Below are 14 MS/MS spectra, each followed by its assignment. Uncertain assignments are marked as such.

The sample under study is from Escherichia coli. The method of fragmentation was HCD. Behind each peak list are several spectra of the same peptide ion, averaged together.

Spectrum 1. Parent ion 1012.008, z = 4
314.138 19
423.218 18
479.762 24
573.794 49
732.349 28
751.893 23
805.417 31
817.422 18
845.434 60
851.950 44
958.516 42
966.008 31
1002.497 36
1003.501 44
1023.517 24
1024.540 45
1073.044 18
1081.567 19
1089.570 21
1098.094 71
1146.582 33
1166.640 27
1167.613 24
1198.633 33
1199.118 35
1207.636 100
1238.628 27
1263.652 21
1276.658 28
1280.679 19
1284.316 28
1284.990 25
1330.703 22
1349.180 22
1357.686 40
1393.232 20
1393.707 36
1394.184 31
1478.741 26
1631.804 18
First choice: GHHTDIAIIMGLAGN[Deamidated]EPATVDIDSIPGFIRDVEERER
ID confidence: 99%
Matched intensity: 69%
Species: Escherichia coli
Identified fragments: y21++ at 1207.64; b8+ at 845.43; b11++ at 573.79; y14++ at 851.95; b9+ at 958.52; y25++ at 1393.71; y21-NH3++ at 1199.12; b11+ at 1146.58; y21-H2O++ at 1198.63; y16++ at 966.01; y21+++ at 805.42; y35+++ at 1284.32; b7+ at 732.35; y32+++ at 1166.64; y34+++ at 1238.63; y27++ at 1478.74; b9++ at 479.76; y17++ at 1023.52; b15++ at 751.89; b27++ at 1349.18; b13+ at 1330.70; b10+ at 1089.57; b25-NH3++ at 1263.65; b3-H2O+ at 314.14; y6+ at 817.42; y18++ at 1073.04; b16+ at 1631.80; b8++ at 423.22

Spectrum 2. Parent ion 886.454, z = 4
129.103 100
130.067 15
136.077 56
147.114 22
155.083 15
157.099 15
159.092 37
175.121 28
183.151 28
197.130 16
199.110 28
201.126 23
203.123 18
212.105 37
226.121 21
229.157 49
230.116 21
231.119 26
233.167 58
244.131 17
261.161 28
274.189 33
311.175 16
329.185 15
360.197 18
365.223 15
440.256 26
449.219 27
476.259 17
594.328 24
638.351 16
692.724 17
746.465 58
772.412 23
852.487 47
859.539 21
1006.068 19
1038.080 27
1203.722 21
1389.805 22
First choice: FLN[Deamidated]TLYTM[Oxidation]GPSPEPNM[Oxidation]TILWSEKLPLNFKK
ID confidence: 40%
Lower-ranked matches: FLNTLYTM[Oxidation]GPSPEPN[Deamidated]M[Oxidation]TILWSEKLPLNFKK 20%
The doubt is over which residue is modified.
Identified fragments for the first candidate: y1-H2O+ at 129.10; y6+ at 746.47; a2+ at 233.17; Imm-Y at 136.08; Imm-W at 159.09; b2+ at 261.16; y17++ at 1038.08; y1+ at 147.11; y11+ at 1389.81; y10+ at 1203.72; y7+ at 859.54; y17-CH4SO++ at 1006.07; y6-NH3++ at 365.22

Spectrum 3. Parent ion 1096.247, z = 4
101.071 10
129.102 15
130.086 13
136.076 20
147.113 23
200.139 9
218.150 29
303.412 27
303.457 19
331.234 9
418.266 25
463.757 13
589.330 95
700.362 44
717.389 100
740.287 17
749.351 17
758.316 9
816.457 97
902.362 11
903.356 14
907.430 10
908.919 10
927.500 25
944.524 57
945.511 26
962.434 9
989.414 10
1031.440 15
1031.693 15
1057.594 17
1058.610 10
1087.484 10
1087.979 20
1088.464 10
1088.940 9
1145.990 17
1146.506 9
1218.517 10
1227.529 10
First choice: GGNGDDQLYGGDGNDKLIGGTGNNYLNGGDGDDELQVQGNSLAK
ID confidence: 90%
Matched intensity: 76%
Identified fragments: y7+ at 717.39; y8+ at 816.46; y6+ at 589.33; y9+ at 944.52; y7-NH3+ at 700.36; y2+ at 218.15; y9+ isotope at 945.51; y9-NH3+ at 927.50; y4+ at 418.27; y1+ at 147.11; Imm-Y at 136.08; y10+ at 1057.59; b8-NH3+ at 740.29; y1-H2O+ at 129.10; b9-NH3+ at 903.36; y1-NH3+ at 130.09; y9-H2O++ at 463.76; b9-H2O+ at 902.36; y18++ at 908.92; Imm-Q at 101.07; y10+ isotope at 1058.61; b25-NH3++ at 1218.52; y2-H2O+ at 200.14; y3+ at 331.23

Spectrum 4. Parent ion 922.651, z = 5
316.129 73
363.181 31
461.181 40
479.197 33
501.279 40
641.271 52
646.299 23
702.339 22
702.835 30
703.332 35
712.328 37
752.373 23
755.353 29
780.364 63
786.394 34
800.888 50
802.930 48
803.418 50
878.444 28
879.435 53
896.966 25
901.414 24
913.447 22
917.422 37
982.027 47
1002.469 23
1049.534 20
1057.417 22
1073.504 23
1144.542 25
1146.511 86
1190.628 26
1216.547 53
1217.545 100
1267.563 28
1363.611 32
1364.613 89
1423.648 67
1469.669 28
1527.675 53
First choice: EVC[Carbamidomethyl]EVVHQFGGQVYLDGANMN[Deamidated]AQVGITSPGFIGADVSHLNLHK
ID confidence: 30%
Lower-ranked matches: EVC[Carbamidomethyl]EVVHQFGGQVYLDGAN[Deamidated]MNAQVGITSPGFIGADVSHLNLHK 30%
The doubt is over which residue is modified.
Identified fragments for the first candidate: y15++ at 802.93; y19++ at 982.03; b13+ at 1469.67; y11+ at 1190.63; y17++ at 896.97

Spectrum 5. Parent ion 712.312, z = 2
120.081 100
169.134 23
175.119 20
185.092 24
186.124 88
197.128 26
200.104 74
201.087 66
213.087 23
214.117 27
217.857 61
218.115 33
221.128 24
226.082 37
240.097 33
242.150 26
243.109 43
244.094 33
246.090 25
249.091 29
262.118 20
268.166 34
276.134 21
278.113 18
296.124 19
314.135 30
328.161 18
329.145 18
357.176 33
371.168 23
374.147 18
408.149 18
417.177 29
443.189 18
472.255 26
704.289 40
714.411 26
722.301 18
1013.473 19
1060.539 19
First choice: E[Glu->pyro-Glu]TTFNELM[Oxidation]NQQA
ID confidence: 90%
Matched intensity: 40%
Species: Escherichia coli
Identified fragments: Imm-F at 120.08; y2-H2O+ at 200.10; y2-NH3+ at 201.09; b6+ at 704.29; y2+ at 218.12; int. NEL at 357.18; b3+ at 314.14; a2+ at 185.09; b2+ at 213.09; int. NQQ at 371.17; b3-H2O+ at 296.12; y3-H2O+ at 328.16; y3-NH3+ at 329.15; b4-H2O+ at 443.19

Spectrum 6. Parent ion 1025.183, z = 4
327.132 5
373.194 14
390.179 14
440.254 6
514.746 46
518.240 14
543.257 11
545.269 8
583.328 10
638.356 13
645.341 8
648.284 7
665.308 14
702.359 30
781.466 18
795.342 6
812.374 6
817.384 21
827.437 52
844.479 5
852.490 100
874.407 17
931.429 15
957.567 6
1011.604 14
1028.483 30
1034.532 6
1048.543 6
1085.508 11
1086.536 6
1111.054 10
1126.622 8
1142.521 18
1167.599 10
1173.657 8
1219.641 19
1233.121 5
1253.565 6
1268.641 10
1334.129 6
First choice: FQQFFGDDSPFC[Carbamidomethyl]QEGSPFQSSPFC[Carbamidomethyl]QGGPGGN[Deamidated]GGGQQQK
ID confidence: 60%
Identified fragments: y11++ at 514.75; y7+ at 702.36; y11+ at 1028.48; y8+ at 817.38; y13+ at 1142.52; y9+ at 874.41; y10+ at 931.43; int. PFQ at 373.19; y12+ at 1085.51; y12++ at 543.26; y6+ at 645.34; y14-NH3+ at 1253.57; int. PGGN[Deamidated] at 327.13

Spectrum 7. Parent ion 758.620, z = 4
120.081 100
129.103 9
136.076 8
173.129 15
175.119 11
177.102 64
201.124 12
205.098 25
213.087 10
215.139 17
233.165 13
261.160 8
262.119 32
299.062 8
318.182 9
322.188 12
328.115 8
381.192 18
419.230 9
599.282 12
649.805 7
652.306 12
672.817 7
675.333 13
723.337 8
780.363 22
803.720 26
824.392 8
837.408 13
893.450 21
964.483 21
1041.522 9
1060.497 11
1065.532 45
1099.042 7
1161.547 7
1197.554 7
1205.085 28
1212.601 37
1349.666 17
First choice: GFGFITPDDGSKDVFVHFTAIQSNEFR
ID confidence: 99%
Matched intensity: 81%
Species: Escherichia coli
Identified fragments: Imm-F at 120.08; a2+ at 177.10; y9+ at 1065.53; y10+ at 1212.60; b3+ at 262.12; y21++ at 1205.09; y21+++ at 803.72; b2+ at 205.10; y6+ at 780.36; y8+ at 964.48; y7+ at 893.45; int. IT at 215.14; y11+ at 1349.67; y22+++ at 837.41; y11++ at 675.33; int. FI-CO at 233.17; y5+ at 652.31; y2+ at 322.19; y1+ at 175.12; int. PD at 213.09; y18++ at 1041.52; int. GFI at 318.18; int. GFIT at 419.23; int. FI at 261.16; int. PDD at 328.12; y19++ at 1099.04

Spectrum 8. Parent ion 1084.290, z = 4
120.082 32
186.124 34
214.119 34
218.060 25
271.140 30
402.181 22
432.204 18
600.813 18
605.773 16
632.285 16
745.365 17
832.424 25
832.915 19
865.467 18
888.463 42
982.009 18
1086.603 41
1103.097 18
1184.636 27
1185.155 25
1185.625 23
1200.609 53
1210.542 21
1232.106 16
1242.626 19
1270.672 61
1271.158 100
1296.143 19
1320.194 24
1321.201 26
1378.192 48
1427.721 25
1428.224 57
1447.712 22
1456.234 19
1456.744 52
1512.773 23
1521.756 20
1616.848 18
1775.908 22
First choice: GC[Carbamidomethyl]FTNAGQFQVVIGTN[Deamidated]VGDYYQALIASTGQAQVDKEQVKK
ID confidence: 70%
Lower-ranked matches: GC[Carbamidomethyl]FTN[Deamidated]AGQFQVVIGTNVGDYYQALIASTGQAQVDKEQVKK 20%
The doubt is over which residue is modified.
Species: Escherichia coli
Identified fragments for the first candidate: y23++ isotope at 1271.16; y23++ at 1270.67; y26++ at 1428.22; y27++ at 1456.74; Imm-F at 120.08; y21++ at 1184.64; y21++ isotope at 1185.16; b2+ at 218.06; y24++ at 1320.19; y27-H2O++ at 1447.71; b11+ at 1210.54; y16++ at 865.47; y20++ at 1103.10; y15+ at 1616.85

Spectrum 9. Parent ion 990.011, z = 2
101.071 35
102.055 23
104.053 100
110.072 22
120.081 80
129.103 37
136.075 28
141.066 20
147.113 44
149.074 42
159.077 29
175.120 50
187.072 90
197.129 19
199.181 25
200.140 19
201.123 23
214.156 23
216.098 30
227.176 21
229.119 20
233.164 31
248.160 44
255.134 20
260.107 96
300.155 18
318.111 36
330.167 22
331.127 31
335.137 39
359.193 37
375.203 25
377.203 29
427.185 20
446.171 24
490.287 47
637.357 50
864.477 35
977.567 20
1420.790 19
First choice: GEMQLNTDIINLFLETK
ID confidence: 99%
Matched intensity: 74%
Species: Escherichia coli
Identified fragments: Imm-M at 104.05; int. MQ at 260.11; b2+ at 187.07; Imm-F at 120.08; y5+ at 637.36; y4+ at 490.29; y2+ at 248.16; y1+ at 147.11; y3-H2O+ at 359.19; y1-H2O+ at 129.10; b3+ at 318.11; Imm-Q at 101.07; y7+ at 864.48; int. NTD at 331.13; int. NT at 216.10; y3+ at 377.20; a2+ at 159.08; int. NLF at 375.20; int. II-CO at 199.18; b4+ at 446.17; int. DI-CO at 201.12; Imm-E at 102.06; int. TDI at 330.17; int. II at 227.18; int. DI at 229.12; y8+ at 977.57

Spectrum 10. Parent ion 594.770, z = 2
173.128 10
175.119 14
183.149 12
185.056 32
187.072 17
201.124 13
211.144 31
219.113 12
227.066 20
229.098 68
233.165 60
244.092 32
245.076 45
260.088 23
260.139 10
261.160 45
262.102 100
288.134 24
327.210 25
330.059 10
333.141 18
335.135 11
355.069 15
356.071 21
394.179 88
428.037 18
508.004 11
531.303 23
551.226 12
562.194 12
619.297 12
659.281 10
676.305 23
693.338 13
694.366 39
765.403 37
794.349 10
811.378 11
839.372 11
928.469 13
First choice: FLFNNGYADQ
ID confidence: 90%
Matched intensity: 37%
Species: Escherichia coli
Identified fragments: y2+ at 262.10; a2+ at 233.17; b2+ at 261.16; y2-NH3+ at 245.08; y2-H2O+ at 244.09; b6-NH3+ at 676.31; y3+ at 333.14; b6+ at 693.34; b5-NH3+ at 619.30; b7-NH3+ at 839.37; int. NGY at 335.14

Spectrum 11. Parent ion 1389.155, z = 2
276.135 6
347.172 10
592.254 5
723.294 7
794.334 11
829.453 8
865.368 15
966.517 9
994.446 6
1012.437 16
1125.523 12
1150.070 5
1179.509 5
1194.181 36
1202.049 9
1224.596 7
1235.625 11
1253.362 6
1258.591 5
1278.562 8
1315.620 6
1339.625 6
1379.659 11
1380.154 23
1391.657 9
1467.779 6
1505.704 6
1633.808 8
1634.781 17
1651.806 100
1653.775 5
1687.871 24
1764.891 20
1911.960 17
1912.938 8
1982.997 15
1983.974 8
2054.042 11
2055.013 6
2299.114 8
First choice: GAFAMGGMAAFIPSKDEEHNNQVLN[Deamidated]K
ID confidence: 80%
Identified fragments: parent-H2O++ at 1380.15; y14-H2O+ at 1634.78; b11+ at 1012.44; b10+ at 865.37; b12+ at 1125.52; b9+ at 794.33; b4+ at 347.17; b23++ at 1202.05; y17+ at 1983.97; y16+ at 1912.94; b8+ at 723.29; b3+ at 276.14; y18+ at 2055.01; b7+ at 592.25; b24++ at 1258.59

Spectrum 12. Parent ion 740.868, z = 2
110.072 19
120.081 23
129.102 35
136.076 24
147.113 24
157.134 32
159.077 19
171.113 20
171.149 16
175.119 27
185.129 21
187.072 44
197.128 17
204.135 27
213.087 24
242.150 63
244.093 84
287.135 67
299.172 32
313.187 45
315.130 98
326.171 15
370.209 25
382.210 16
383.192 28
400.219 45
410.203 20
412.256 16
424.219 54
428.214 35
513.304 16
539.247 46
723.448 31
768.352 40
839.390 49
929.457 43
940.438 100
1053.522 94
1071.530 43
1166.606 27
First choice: GEGAILTATQN[Deamidated]GYGK
ID confidence: 99%
Matched intensity: 70%
Identified fragments: y9+ at 940.44; b4+ at 315.13; y10+ at 1053.52; b3+ at 244.09; a4+ at 287.14; int. GAI at 242.15; y4+ at 424.22; y8+ at 839.39; y5+ at 539.25; a5+ at 400.22; b2+ at 187.07; y7+ at 768.35; y1-H2O+ at 129.10; b5+ at 428.21; int. AI-CO at 157.13; y2+ at 204.14; y11+ at 1166.61; y1+ at 147.11; Imm-Y at 136.08; int. AI at 185.13; b5-H2O+ at 410.20; a2+ at 159.08

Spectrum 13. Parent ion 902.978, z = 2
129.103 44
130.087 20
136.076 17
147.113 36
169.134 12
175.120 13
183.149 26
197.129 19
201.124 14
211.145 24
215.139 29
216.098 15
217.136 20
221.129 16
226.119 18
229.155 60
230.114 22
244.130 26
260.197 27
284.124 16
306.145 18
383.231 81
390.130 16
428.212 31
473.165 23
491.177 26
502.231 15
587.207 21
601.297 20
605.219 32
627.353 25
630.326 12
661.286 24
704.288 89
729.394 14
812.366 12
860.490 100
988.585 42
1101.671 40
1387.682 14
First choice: E[Glu->pyro-Glu]YDTNVLKPFQEVLK
ID confidence: 99%
Matched intensity: 52%
Identified fragments: y7+ at 860.49; b6+ at 704.29; y1-H2O+ at 129.10; y8+ at 988.59; y9+ at 1101.67; y1+ at 147.11; b5+ at 605.22; y2+ at 260.20; b4+ at 491.18; b4-H2O+ at 473.17; b5-H2O+ at 587.21; int. PFQEV at 601.30; y1-NH3+ at 130.09; Imm-Y at 136.08; b3+ at 390.13; int. TN at 216.10; int. PFQE at 502.23

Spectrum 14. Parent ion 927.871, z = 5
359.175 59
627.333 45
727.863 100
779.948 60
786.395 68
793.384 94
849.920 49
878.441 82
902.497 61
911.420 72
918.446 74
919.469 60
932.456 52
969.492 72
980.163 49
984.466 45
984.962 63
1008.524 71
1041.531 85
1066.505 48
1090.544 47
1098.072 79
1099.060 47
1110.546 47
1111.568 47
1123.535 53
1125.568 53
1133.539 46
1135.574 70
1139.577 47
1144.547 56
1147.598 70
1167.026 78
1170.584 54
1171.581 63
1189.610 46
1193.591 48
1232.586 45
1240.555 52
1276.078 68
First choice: FVKPLDEALILEM[Oxidation]AASHEALVTVEENAIMGGAGSGVNEVLMAHR
ID confidence: 60%
Identified fragments: y15++ at 727.86; y16++ at 793.38; b19++ at 1041.53; b20++ at 1098.07; y8+ at 969.49; b21++ at 1147.60; y23++ at 1171.58; int. IMGG at 359.18; y34+++ at 1170.58; y10+ at 1125.57; y17++ at 849.92; b22-NH3++ at 1189.61; y5+ at 627.33